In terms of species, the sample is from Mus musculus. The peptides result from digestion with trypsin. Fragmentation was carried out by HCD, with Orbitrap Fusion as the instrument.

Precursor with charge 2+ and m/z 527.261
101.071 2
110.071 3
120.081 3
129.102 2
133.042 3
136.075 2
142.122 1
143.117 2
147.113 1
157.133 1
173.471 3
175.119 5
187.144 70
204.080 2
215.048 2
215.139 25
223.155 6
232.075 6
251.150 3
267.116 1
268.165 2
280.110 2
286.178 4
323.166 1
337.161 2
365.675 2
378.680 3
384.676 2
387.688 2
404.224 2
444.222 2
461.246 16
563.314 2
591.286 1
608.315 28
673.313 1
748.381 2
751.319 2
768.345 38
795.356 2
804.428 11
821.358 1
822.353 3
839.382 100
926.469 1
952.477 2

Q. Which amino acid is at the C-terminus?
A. Arginine, R.

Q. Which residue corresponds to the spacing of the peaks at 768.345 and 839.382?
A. The gap amounts to 71.037; the matching residue is alanine (A) at residue mass 71.037.

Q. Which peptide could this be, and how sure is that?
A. TLAC[Carbamidomethyl]FGTQR, probability 0.99

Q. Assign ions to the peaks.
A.
y1: 175.119
y3: 404.224
y4: 461.246
y5: 608.315
y6: 768.345
y6^2: 384.676
y7: 839.382
b2: 215.139
b3: 286.178
y4-NH3: 444.222
y5-NH3: 591.286
y6-NH3: 751.319
y7-NH3: 822.353
b3-H2O: 268.165
a2: 187.144
internal AC[Carbamidomethyl]-CO: 204.080
internal AC[Carbamidomethyl]: 232.075
Imm-Q: 101.071
Imm-F: 120.081
Imm-C(cam): 133.042

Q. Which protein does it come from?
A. Arginase-1 (Arg1, Q61176), residues 300 to 308.

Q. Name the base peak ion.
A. m/z 839.382, ion y7, the last 7 residues (ACFGTQR), charge 1+.

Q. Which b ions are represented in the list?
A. b2 and b3.

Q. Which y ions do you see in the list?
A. y1, y3, y4, y5, y6 and y7.